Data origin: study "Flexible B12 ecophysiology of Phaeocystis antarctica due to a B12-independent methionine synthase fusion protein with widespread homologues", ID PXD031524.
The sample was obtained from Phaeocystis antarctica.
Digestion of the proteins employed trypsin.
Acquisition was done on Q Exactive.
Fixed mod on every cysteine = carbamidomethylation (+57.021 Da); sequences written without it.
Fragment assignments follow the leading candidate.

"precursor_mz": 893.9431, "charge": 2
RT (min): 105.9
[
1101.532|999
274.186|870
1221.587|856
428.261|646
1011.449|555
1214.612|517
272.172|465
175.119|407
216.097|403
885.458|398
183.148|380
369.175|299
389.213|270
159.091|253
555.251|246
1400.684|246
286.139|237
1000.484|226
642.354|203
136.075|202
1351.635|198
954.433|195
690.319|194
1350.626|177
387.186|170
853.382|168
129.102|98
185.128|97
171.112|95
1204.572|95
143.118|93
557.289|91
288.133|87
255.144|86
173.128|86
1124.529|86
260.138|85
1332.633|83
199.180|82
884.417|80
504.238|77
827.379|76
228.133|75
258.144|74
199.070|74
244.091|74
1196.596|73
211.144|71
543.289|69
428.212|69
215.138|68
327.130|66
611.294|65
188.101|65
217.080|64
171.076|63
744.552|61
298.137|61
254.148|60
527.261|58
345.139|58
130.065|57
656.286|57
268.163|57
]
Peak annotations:
- 175.12: y1 +R
- 272.17: y2 +P
- 428.26: y4 +GV
- 543.29: y5 +D
- 642.35: y6 +V
- 885.46: y8 +GW
- 1000.48: y9 +D
- 1101.53: y10 +T
- 1214.61: y11 +L
- 1400.68: y12 +W
- 286.14: b3 +DGL
- 387.19: b4 +T
- 255.14: y2-NH3
- 1196.60: y11-H2O
- 369.18: b4-H2O
- 555.25: b5-H2O
- 884.42: b8-H2O
- 258.14: a3
- 143.12: internal GL-CO
- 171.11: internal GL
- 199.07: internal TD-H2O
- 215.14: internal LT
- 217.08: internal TD
- 254.15: internal GVP
- 260.14: internal TW-CO
- 288.13: internal TW
- 159.09: W immonium
Best candidate: DGLTWLTDGWVDGVPR, 99%
Elemental formula: C81H119N21O25; Precursor error: +1.7 ppm; Share of listed intensity explained: 50%; Bond coverage: 11 of 15; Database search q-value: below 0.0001; Protein's organism: Phaeocystis antarctica; Measured neutral mass: 1785.872 Da; Order not fixed by the main ion series: D1-L3, G9-W10, G13-V14
Looks chimeric with: NTELDTGLGLDSIEPLGTYWDDVR (3+), giving b2 216.10, y2 274.19, b3 345.14, y3 389.21, y4 504.24, y5 690.32, y6 853.38, y7 954.43, y8 1011.45, y9 1124.53, y10 1221.59, y11 1350.63